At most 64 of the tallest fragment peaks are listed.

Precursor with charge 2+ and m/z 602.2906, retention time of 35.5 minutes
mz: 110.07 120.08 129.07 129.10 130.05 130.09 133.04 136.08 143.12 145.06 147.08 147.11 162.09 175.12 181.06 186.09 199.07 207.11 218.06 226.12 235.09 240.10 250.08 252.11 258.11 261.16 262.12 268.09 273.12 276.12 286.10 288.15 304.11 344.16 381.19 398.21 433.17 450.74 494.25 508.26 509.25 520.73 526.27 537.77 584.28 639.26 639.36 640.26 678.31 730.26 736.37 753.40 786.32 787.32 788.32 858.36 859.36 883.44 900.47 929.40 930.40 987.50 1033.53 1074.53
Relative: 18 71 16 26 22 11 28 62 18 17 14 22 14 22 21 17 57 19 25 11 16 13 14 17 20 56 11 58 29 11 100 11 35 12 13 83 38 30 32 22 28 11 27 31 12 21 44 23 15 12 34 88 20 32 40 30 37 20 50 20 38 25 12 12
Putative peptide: (+42.01)-SSSFNLQHNK, probability 99%
Molecular formula: C51H78N16O18 | Bond coverage: 9 of 9 | Protein match: phosphoglucomutase (alpha-D-glucose-1,6-bisphosphate-dependent) (A0A0F7SJW7) | Location: 2-11 | Measured neutral mass: 1202.567 Da
Fragment annotation:
110.07 → H immonium
120.08 → F immonium
129.10 → y1-H2O
130.05 → b1
130.09 → y1-NH3
147.11 → y1
199.07 → b2-H2O
252.11 → int(HN)
261.16 → y2
262.12 → int(FN)
276.12 → a3
286.10 → b3-H2O
304.11 → b3
381.19 → y3-NH3
398.21 → y3
433.17 → b4-H2O
450.74 → y7²⁺
494.25 → y8²⁺
508.26 → y4-H2O
509.25 → y4-NH3
520.73 → b9-NH3²⁺
526.27 → y4
537.77 → y9²⁺
639.36 → y5
678.31 → b6
736.37 → y6-NH3
753.40 → y6
883.44 → y7-NH3
900.47 → y7
987.50 → y8
1074.53 → y9

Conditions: Sample species: Phaffia rhodozyma. Sample conditions: strain: CBS 6938; genotype: wild type; material: cells; time: 12 h culture; extract: K-ε-GG ubiquitin remnant peptide enrichment. Enzymatic digestion was performed using trypsin. Fragment spectra were generated by HCD and measured on Q Exactive HF-X.